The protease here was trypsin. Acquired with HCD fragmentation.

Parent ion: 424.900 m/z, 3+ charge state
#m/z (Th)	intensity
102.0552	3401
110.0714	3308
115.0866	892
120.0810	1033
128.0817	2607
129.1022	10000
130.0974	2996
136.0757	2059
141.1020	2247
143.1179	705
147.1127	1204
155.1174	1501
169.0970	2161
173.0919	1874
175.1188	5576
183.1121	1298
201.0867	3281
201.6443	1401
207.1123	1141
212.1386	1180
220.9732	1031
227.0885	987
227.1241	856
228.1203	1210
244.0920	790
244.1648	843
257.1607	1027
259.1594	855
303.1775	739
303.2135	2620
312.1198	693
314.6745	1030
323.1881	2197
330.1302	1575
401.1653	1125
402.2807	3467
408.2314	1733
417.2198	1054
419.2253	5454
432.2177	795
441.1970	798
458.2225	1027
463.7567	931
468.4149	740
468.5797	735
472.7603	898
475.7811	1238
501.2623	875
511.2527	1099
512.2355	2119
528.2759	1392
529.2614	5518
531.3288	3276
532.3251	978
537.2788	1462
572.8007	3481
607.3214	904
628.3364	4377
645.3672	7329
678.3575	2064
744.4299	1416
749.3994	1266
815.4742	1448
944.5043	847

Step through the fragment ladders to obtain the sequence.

Precursor (3+) at m/z 424.900: neutral mass 1271.678 Da.

Reading the y ions from the C-terminus, with water plus a proton (19.018) as the start:
y1 175.1188: +156.1010 = R
y2 303.2135: +128.0947 = K
y3 402.2807: +99.0672 = V
y4 531.3288: +129.0481 = E
y5 645.3672: +114.0384 = N
y6 744.4299: +99.0627 = V
y7 815.4742: +71.0443 = A
y8 944.5043: +129.0301 = E
What remains between the final y ion and the whole peptide (MH+)? 328.18 = an unassigned stretch

b series, reading in from the N-terminus, initial value a proton (1.007):
b ion 458.2225: +457.2152 = an unassigned stretch
b ion 529.2614: +71.0389 = A
b ion 628.3364: +99.0750 = V

What the steps support is [gap 328.18]EAVNEVKR; they leave the rest open.

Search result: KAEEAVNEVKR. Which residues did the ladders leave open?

KAE accounts for the 328.18 gap (calc. 328.175).
The peptide's calculated mass is 1271.683 Da.

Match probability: 0.99
Peak assignments: imm. E at 102.0552 | int. AE-CO at 173.0919 | y1 at 175.1188 | b2-NH3 at 183.1121 | int. AE at 201.0867 | y3^2 at 201.6443 | int. NE at 244.0920 | y4-H2O^2 at 257.1607 | y2 at 303.2135 | int. AEE-H2O at 312.1198 | b6^2 at 314.6745 | y5^2 at 323.1881 | int. AEE at 330.1302 | int. AEEA at 401.1653 | y3 at 402.2807 | prec-NH3^3 at 419.2253 | b4-NH3 at 441.1970 | b4 at 458.2225 | y8-H2O^2 at 463.7567 | y8^2 at 472.7603 | a5 at 501.2623 | b5-H2O at 511.2527 | b5-NH3 at 512.2355 | y9-H2O^2 at 528.2759 | b5 at 529.2614 | y4 at 531.3288 | y9^2 at 537.2788 | y10^2 at 572.8007 | b6 at 628.3364 | y5 at 645.3672 | y6 at 744.4299 | y7 at 815.4742 | y8 at 944.5043